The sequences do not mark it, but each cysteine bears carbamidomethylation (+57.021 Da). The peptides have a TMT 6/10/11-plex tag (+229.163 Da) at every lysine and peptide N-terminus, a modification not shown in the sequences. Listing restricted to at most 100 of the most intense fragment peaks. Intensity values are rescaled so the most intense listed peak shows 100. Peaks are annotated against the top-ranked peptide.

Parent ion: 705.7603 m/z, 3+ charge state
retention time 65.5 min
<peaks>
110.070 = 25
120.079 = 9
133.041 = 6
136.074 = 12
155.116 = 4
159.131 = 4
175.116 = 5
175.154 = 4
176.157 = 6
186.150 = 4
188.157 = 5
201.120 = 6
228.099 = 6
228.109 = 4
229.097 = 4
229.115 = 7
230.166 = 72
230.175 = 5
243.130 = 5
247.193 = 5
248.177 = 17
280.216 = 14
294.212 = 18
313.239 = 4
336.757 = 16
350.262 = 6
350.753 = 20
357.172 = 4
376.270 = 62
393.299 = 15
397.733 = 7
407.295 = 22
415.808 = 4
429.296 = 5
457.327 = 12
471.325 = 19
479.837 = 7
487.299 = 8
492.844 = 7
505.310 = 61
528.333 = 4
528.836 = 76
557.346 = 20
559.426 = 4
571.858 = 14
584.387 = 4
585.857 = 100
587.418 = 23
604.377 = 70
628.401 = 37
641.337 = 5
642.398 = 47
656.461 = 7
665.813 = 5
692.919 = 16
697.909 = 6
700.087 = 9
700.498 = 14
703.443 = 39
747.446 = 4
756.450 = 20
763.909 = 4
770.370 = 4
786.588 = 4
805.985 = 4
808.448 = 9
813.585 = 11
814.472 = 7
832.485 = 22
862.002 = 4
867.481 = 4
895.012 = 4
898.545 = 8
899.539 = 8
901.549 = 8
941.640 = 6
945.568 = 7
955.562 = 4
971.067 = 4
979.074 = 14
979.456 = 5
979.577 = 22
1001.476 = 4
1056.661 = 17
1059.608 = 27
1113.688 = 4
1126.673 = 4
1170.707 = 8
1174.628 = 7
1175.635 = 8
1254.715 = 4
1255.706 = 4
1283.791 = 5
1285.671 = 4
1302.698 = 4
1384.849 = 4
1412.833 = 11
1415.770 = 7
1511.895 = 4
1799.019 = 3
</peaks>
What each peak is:
  376.270 y1
  505.310 y2
  604.377 y3
  703.443 y4
  832.485 y5
  945.568 y6
  1059.608 y8
  1174.628 y9
  1302.698 y10
  1415.770 y11
  587.418 b1
  294.212 b1(2+)
  700.498 b2
  350.753 b2(2+)
  813.585 b3
  407.295 b3(2+)
  941.640 b4
  471.325 b4(2+)
  1056.661 b5
  528.836 b5(2+)
  1113.688 b6
  557.346 b6(2+)
  1170.707 b7
  585.857 b7(2+)
  1283.791 b8
  642.398 b8(2+)
  1412.833 b9
  1511.895 b10
  756.450 b10(2+)
  805.985 b11(2+)
  487.299 y2-H2O
  814.472 y5-H2O
  1285.671 y10-NH3
  697.909 b9-H2O(2+)
  747.446 b10-H2O(2+)
  559.426 a1
  700.087 precursor-NH3(3+)
  201.120 internal-Q(deam)V-CO
  229.115 internal-Q(deam)V
  243.130 internal-LQ(deam)
  357.172 internal-LQD
  230.166 intact tag
  1175.635 y9 M+1
Candidate: KILQDGGLQ(deam)VVEK, high, 99%
Modified residues: deamidation on Q9
Calculated mass: 2114.2919 Da
Precursor error: -15.5 ppm
Explained intensity: 67%
Protein's organism: Mus musculus
Precursor neutral mass: 2114.259 Da
Order not shown by the fragments: none

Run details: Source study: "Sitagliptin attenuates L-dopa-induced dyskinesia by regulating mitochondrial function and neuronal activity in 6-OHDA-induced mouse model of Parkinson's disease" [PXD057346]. The sample material stems from Mus musculus. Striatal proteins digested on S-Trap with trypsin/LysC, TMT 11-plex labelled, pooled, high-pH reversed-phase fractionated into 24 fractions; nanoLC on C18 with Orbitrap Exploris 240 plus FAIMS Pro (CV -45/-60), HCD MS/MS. Conditions of this sample: run type: fraction series; material: striatum; mixed conditions: vehicle + L-dopa and sitagliptin + L-dopa; fraction: fraction 07. Digested with trypsin. Instrument and fragmentation method: Orbitrap Exploris 240, HCD.